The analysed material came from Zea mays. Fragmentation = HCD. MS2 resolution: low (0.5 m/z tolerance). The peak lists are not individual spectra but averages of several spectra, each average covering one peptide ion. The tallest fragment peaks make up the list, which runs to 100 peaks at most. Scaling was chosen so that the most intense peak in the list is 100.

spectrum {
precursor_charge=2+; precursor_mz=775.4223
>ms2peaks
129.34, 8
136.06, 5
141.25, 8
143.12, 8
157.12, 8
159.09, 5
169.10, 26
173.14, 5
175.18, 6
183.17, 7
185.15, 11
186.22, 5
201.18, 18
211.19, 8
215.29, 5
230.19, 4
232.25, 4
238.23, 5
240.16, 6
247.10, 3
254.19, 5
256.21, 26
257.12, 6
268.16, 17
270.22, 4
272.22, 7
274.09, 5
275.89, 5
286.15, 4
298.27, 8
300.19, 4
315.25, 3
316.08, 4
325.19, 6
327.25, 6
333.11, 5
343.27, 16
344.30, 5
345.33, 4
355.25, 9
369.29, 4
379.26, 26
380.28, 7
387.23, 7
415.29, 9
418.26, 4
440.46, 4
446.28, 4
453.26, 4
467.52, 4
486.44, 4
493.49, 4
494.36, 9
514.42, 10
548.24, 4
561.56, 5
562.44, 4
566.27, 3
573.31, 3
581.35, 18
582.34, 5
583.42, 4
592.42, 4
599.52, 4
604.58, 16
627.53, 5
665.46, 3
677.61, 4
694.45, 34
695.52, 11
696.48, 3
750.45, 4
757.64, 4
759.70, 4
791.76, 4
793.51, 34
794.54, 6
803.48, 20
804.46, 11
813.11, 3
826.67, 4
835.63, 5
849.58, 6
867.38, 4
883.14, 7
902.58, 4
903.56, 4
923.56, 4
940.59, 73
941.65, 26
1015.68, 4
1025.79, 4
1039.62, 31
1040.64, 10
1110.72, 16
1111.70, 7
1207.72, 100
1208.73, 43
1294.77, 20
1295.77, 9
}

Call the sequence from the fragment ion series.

Charge 2+ and m/z 775.4223 put the neutral mass of the precursor at 1548.830 Da.

Beginning at water plus a proton (19.018), read the y ions from the C-terminus:
y1 175.18: +156.16 = R
y2 232.25: +57.07 = G
y3 379.26: +147.01 = F
y4 494.36: +115.10 = D
y5 581.35: +86.99 = S
y6 694.45: +113.10 = L/I
y7 793.51: +99.06 = V
y8 940.59: +147.08 = F
y9 1039.62: +99.03 = V
y10 1110.72: +71.10 = A
y11 1207.72: +97.00 = P
y12 1294.77: +87.05 = S
The whole peptide (MH+) lies 255.07 above the last y ion, matching a mass that would fit R + V

b ladder as read from the N-terminus, with a proton (1.007) as the base:
b2 143.12: +142.11 = maybe A + A
b3 256.21: +113.09 = L/I
b4 343.27: +87.06 = S
b5 440.46: +97.19 = P
b? 757.64: +317.18 = a mass that would fit M + W

Putting the steps together: [142.11 Da]LSPAVFVLSDFGR. This is not a full sequence. Mass does not tell L from I, so L stands for either.

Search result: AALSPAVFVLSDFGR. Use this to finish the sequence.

142.11 Da is AA, whose residues add up to 142.074.
The peptide's calculated mass is 1548.830 Da.

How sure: 99%
Assigned peaks: y1 (175.18), y2 (232.25), y3 (379.26), y4 (494.36), y5 (581.35), y6 (694.45), y7 (793.51), y8 (940.59), y9 (1039.62), y10 (1110.72), y11 (1207.72), y11²⁺ (604.58), y12 (1294.77), b2 (143.12), b3 (256.21), b4 (343.27), b5 (440.46), b8 (757.64), y2-NH3 (215.29), y8-NH3 (923.56), b3-H2O (238.23), b4-H2O (325.19), b7-H2O (592.42), a4 (315.25), y3 isotope (380.28), y5 isotope (582.34), y6 isotope (695.52), y7 isotope (794.54), y8 isotope (941.65), y9 isotope (1040.64), y10 isotope (1111.70), y11 isotope (1208.73), y12 isotope (1295.77)